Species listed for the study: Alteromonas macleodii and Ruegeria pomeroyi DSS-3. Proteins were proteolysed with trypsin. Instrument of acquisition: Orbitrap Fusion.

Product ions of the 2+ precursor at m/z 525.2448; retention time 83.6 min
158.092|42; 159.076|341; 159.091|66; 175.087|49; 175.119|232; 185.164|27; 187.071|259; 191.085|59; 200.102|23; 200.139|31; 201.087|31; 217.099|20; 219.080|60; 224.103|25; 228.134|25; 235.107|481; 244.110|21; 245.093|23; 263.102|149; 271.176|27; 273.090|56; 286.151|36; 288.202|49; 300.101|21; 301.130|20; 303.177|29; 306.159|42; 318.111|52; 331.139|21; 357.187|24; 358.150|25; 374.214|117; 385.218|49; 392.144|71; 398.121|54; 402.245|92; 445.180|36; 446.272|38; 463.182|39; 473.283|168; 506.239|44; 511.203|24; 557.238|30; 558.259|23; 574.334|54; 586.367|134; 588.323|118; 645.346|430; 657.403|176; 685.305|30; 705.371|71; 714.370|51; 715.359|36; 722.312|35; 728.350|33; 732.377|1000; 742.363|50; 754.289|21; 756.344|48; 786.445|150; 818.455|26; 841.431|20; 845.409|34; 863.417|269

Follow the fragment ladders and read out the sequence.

The precursor has m/z 525.2448 and charge 2+, which gives a neutral mass of 1048.475 Da.

y series from the C-terminal end, starting value H2O + H+ (19.018):
y1 175.119: +156.101 = R
y2 288.202: +113.083 = L/I
y3 402.245: +114.043 = N
y4 588.323: +186.078 = W
y5 645.346: +57.023 = G
y6 732.377: +87.031 = S
y7 863.417: +131.040 = M
From the end of the y ladder to the whole peptide (MH+): 186.07 = tentatively W, or A + D, or E + G, order unknown

Reading the b ions from the N-terminus, with a proton (1.007) as the start:
b ion 187.071: +186.064 = tentatively W, or A + D, or E + G, order unknown
b ion 318.111: +131.040 = M

From these steps alone: <186.064>MSGWNLR. Leu and Ile weigh the same, so both are written L.

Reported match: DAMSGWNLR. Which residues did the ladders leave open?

- DA: calculated 186.064, observed 186.064
Its calculated mass is 1048.476 Da, and the precursor gives 1048.475.

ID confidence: confident
Annotated peaks: 158.092 is y1-NH3, 159.076 is a2, 159.091 is imm(W), 175.119 is y1, 187.071 is b2, 191.085 is int MS-CO, 200.139 is int NL-CO, 219.080 is int MS, 228.134 is int NL, 271.176 is y2-NH3, 286.151 is y4-NH3²⁺, 288.202 is y2, 300.101 is b3-H2O, 301.130 is int WN, 318.111 is b3, 331.139 is int SGW, 358.150 is int GWN, 385.218 is y3-NH3, 402.245 is y3, 445.180 is int SGWN, 588.323 is y4, 645.346 is y5, 714.370 is y6-H2O, 732.377 is y6, 845.409 is y7-H2O, 863.417 is y7
Another precursor seems to contribute: DFEALVAQR/2 at m/z 524.77, with 263.102 is b2, 303.177 is y2, 374.214 is y3, 392.144 is b3, 463.182 is b4, 473.283 is y4, 586.367 is y5, 657.403 is y6, 786.445 is y7